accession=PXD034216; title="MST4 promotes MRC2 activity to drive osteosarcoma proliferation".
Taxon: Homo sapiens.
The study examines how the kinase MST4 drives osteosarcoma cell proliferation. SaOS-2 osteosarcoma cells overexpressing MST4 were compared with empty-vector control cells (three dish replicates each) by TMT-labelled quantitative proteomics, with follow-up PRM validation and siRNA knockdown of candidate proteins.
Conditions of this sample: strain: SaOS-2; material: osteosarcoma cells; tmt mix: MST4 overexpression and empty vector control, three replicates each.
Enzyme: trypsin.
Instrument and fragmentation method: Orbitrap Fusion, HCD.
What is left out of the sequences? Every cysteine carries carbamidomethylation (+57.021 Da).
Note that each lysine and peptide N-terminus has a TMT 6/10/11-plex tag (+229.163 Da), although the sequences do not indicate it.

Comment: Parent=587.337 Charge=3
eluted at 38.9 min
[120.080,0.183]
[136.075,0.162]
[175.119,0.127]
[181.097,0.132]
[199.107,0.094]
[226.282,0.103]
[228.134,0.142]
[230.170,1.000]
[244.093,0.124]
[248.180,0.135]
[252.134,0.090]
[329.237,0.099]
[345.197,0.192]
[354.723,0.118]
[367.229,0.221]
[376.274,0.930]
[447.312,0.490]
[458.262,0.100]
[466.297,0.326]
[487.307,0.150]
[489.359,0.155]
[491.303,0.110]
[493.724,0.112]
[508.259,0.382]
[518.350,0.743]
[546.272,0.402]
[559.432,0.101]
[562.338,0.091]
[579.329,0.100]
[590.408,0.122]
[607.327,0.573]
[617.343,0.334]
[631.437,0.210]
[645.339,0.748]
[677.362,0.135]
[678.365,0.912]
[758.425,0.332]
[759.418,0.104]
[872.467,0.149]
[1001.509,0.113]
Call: GDSGVLNEQIAAK, 0.98
Chemical formula: C70[13C]8H132N18[15N]2O25
Bond coverage: 9 of 12
Source protein: Zinc finger and BTB domain-containing protein 24 (ZBTB24, O43167)
Protein's organism: Homo sapiens
Order not fixed by the main ion series: G1-G4
Assigned peaks: 230.170 is cleaved tag; 376.274 is y1; 447.312 is y2; 518.350 is y3; 546.272 is b4; 617.343 is a5; 631.437 is y4; 645.339 is b5; 758.425 is b6; 872.467 is b7; 1001.509 is b8